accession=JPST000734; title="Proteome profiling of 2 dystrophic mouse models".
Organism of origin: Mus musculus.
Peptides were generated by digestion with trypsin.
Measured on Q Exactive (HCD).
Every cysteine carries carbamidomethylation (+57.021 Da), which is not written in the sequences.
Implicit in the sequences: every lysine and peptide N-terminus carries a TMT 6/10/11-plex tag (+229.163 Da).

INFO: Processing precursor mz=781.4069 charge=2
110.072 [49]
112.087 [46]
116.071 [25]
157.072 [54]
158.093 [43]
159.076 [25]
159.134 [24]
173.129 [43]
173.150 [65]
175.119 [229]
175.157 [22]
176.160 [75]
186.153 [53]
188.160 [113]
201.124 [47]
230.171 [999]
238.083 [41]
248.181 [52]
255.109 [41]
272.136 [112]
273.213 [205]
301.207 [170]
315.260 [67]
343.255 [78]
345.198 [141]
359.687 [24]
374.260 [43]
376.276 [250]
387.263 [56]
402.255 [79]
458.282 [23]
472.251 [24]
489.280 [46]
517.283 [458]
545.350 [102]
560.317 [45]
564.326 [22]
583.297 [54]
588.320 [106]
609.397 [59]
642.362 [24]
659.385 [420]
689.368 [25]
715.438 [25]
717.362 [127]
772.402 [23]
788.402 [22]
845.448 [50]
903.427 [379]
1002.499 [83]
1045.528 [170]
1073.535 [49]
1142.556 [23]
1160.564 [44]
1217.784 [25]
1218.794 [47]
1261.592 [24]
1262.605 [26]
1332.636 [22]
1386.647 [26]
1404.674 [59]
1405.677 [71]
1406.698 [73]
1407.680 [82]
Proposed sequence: ATDAEADVASLNR (99%)
Theoretical neutral mass: 1560.7947 Da | Intensity explained: 68% | Bonds covered: 11 of 12 | Residues whose order the peaks leave open: L11-N12
Assigned peaks: 230.171: intact tag, 517.283: b3, 659.385: y6, 903.427: b7, 175.119: y1, 273.213: a1, 1045.528: y10, 301.207: b1, 717.362: b5, 272.136: y2-17, 588.320: b4, 1002.499: b8, 402.255: b2, 845.448: y8, 1073.535: b9, 201.124: int SL, 112.087: imm R-17, 489.280: y4, 560.317: y5, 1160.564: b10, 173.129: int SL-28, 374.260: a2, 158.093: y1-17, 159.076: int AS, 689.368: a5, 642.362: y6-17, 472.251: y4-17, 1142.556: b10-18, 772.402: precursor-18^2, 788.402: b6